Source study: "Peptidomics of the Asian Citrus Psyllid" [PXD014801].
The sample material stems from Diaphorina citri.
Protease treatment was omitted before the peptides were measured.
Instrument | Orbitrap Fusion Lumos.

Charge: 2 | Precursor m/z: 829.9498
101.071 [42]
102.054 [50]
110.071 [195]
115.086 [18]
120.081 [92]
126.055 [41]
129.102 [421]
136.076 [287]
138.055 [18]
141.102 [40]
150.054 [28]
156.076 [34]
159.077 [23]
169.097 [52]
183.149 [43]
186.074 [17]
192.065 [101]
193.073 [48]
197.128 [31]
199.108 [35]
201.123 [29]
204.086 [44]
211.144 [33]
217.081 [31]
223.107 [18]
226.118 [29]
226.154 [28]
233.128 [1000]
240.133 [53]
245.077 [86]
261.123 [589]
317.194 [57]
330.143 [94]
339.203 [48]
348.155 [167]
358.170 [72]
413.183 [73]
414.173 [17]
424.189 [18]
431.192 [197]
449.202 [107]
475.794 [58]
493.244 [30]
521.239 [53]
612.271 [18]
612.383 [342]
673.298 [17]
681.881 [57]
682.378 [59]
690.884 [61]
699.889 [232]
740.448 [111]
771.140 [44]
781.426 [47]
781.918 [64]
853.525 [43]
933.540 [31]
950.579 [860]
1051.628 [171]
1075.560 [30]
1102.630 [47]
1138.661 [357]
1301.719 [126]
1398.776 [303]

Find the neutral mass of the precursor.
Computed: 1657.885 Da. Method: (m/z − 1.00728) × 2.

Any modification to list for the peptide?
Nope.

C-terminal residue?
A = alanine.

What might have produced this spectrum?
* PYPYSTPIQPVVRAA | very strong, 99%

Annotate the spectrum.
{"immonium Q": 101.071, "immonium Y": 136.076, "internal PI-CO": 183.149, "internal PV": 197.128, "internal TP": 199.108, "internal PI": 211.144, "internal QP": 226.118, "a2": 233.128, "b2": 261.123, "y3": 317.194, "internal PYS-H2O": 330.143, "internal PIQ": 339.203, "internal PYS": 348.155, "internal YPY": 424.189, "internal PYST": 449.202, "y9 2+": 475.794, "a4": 493.244, "b4": 521.239, "y6": 612.383, "y13-H2O 2+": 690.884, "y13 2+": 699.889, "y7": 740.448, "y14 2+": 781.426, "y8": 853.525, "y9": 950.579, "y10": 1051.628, "y11": 1138.661, "y12": 1301.719, "y13": 1398.776}

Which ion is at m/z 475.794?
Peak at m/z 475.794, assigned y9 2+: the last 9 residues (PIQPVVRAA), charge 2+.